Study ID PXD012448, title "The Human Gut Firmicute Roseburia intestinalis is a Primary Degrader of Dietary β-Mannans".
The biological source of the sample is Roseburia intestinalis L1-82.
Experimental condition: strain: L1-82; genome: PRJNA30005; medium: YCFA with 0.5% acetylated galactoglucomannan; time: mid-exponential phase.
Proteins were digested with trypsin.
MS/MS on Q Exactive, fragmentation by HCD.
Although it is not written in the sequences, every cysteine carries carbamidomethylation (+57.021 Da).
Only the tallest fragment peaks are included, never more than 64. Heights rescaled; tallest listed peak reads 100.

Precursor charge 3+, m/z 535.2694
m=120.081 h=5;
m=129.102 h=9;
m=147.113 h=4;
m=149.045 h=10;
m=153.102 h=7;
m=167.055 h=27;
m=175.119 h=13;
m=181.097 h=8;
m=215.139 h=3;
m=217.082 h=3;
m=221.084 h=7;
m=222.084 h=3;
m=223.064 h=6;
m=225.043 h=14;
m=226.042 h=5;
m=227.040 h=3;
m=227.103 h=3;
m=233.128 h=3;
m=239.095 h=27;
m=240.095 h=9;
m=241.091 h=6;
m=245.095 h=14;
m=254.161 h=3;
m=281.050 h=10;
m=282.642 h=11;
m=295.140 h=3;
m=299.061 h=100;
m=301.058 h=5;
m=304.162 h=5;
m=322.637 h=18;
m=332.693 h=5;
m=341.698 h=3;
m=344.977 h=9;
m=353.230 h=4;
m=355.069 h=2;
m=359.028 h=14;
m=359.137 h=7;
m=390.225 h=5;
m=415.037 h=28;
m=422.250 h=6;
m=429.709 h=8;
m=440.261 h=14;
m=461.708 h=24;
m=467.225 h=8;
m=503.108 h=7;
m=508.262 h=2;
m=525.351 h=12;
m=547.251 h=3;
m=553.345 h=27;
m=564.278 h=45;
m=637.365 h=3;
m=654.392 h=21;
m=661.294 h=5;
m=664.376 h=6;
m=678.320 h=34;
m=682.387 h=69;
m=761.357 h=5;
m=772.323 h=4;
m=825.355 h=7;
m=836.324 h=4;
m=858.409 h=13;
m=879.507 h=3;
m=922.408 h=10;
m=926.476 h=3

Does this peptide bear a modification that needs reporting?
Yes, the peptide is modified: oxidation on M8.

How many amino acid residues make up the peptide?
The peptide is 13 residues long.

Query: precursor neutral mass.
1602.786 Da, where the mass equals 3 times (m/z − 1.00728).

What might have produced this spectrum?
RPVSLEPM[Oxidation]NPYER
Confidence: 99%
Other contenders: none

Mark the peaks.
y1+ (175.12), internal EP (227.10), internal PM[Oxidation] (245.10), b2+ (254.16), y4++ (282.64), y2+ (304.16), b6-H2O++ (332.69), b6++ (341.70), b3+ (353.23), internal PM[Oxidation]N (359.14), b7++ (390.23), b4-H2O+ (422.25), y7-CH4SO++ (429.71), b4+ (440.26), y7++ (461.71), y3+ (467.23), a5+ (525.35), y4-NH3+ (547.25), b5+ (553.35), y4+ (564.28), a6+ (654.39), y5-NH3+ (661.29), b6-H2O+ (664.38), y5+ (678.32), b6+ (682.39), y6-CH4SO+ (761.36), y6+ (825.36), y7-CH4SO+ (858.41), y7+ (922.41), b8+ (926.48)

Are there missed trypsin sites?
The peptide contains none.

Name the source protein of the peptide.
RNA-binding protein KhpB (khpB, C7GCL1), residues 163 to 175.

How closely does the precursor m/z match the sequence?
Error in ppm: +2.5 (calculated m/z 535.2681).